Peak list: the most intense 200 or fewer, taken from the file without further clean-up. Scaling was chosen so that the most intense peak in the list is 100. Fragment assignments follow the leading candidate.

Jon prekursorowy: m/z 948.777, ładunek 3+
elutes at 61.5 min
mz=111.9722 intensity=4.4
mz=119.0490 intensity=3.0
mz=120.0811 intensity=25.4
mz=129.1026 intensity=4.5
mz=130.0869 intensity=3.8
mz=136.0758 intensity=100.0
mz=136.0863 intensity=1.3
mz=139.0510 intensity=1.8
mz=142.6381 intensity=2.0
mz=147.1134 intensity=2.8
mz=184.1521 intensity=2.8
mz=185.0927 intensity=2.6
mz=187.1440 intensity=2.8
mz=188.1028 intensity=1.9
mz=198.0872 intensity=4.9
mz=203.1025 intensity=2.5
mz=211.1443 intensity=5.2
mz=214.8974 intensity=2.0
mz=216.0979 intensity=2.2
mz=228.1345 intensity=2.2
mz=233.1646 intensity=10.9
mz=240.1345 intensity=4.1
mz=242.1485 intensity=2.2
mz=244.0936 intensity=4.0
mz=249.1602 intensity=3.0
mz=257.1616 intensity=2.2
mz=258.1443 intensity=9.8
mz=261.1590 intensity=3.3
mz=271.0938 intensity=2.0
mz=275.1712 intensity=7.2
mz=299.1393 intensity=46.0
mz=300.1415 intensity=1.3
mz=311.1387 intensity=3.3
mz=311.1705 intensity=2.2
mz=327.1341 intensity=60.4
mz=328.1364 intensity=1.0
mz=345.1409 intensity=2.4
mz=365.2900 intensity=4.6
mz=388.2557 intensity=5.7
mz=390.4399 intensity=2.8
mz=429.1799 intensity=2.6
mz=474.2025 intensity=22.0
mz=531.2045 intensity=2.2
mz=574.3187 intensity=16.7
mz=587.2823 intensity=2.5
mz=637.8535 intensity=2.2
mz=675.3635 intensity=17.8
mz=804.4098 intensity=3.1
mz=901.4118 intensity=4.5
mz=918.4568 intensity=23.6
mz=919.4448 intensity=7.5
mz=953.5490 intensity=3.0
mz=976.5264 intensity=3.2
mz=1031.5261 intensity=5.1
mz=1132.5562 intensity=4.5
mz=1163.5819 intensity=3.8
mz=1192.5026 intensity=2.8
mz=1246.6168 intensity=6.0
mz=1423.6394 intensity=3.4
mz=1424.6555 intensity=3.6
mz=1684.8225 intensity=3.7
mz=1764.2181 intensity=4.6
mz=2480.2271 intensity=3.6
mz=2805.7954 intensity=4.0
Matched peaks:
y1: 147.1134
y2: 275.1712
y3: 388.2557
y5: 574.3187
y6: 675.3635
y7: 804.4098
y8: 918.4568
y9: 1031.5261
y11: 1246.6168
b2: 327.1341
b3: 474.2025
b4: 587.2823
y1-H2O: 129.1026
y1-NH3: 130.0869
y2-H2O: 257.1616
y2-NH3: 258.1443
y8-NH3: 901.4118
a2: 299.1393
internal-TT-H2O: 185.0927
internal-NT-CO: 188.1028
internal-NT-H2O: 198.0872
internal-TT: 203.1025
internal-NT: 216.0979
internal-IN: 228.1345
internal-FI-CO: 233.1646
internal-IQ: 242.1485
internal-NE: 244.0936
internal-FI: 261.1590
internal-YF: 311.1387
internal-NET: 345.1409
immonium F: 120.0811
immonium Y: 136.0758
a2 iso1: 300.1415
b2 iso1: 328.1364
Proposed peptide: YYFITTEDDSSYINTINETGEIQK
Reliability: high
Formula: C126H186N28O47 | Calculated monoisotopic mass: 2843.3025 Da | Intensity explained: 81% | Bonds covered: 12 of 23 | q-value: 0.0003 | Protein match: Peptidase S9 prolyl oligopeptidase (TPE_0725, S6A342) | Residues: 318-341 | Observed mass: 2843.309 Da | Residues the ladder does not order: T5-I13, N14-T15, G20-E21

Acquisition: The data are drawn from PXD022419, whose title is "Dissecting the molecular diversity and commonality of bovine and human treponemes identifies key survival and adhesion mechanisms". Experimental condition: organism: Treponema pedis; material: cell pellet. The proteins underwent trypsin digestion. Recorded on Q Exactive.